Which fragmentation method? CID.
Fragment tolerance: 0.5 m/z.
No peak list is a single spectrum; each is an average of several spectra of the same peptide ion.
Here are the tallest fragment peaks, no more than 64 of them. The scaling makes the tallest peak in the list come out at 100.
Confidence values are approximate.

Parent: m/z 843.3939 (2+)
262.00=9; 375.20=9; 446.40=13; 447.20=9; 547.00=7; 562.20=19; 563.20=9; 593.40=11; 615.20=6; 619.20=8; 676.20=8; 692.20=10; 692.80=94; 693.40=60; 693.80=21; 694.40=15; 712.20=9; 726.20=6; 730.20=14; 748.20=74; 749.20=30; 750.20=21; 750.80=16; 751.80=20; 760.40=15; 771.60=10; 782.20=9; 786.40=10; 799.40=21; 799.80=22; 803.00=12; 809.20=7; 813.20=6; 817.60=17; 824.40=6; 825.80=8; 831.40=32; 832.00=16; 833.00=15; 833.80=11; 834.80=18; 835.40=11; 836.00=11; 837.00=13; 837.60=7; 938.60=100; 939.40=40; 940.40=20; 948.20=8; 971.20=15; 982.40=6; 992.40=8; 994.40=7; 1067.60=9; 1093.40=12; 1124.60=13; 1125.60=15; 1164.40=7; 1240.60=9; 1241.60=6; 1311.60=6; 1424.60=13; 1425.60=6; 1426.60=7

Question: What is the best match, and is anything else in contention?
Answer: DADPYGEPFTFAISR
Assignment confidence: confident
Competing matches: nothing close

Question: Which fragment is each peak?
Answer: y2 at 262.00; y3 at 375.20; y4 at 446.40; b5 at 562.20; b5 isotope at 563.20; y5 at 593.40; b6 at 619.20; y12++ at 692.80; b7-H2O at 730.20; b7 at 748.20; b7 isotope at 749.20; y7-NH3 at 824.40; y8 at 938.60; y8 isotope at 939.40; b9 at 992.40; y9 at 1067.60; b10 at 1093.40; y10 at 1124.60; b11 at 1240.60; b11 isotope at 1241.60; b12 at 1311.60; b13 at 1424.60; b13 isotope at 1425.60

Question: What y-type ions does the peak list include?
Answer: y2, y3, y4, y5, y8, y9, y10 and y12.

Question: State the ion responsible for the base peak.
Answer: m/z 938.60 is labelled y8, which refers to the last 8 residues (PFTFAISR), charge 1+.

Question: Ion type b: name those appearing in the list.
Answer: b5, b6, b7, b9, b10, b11, b12 and b13.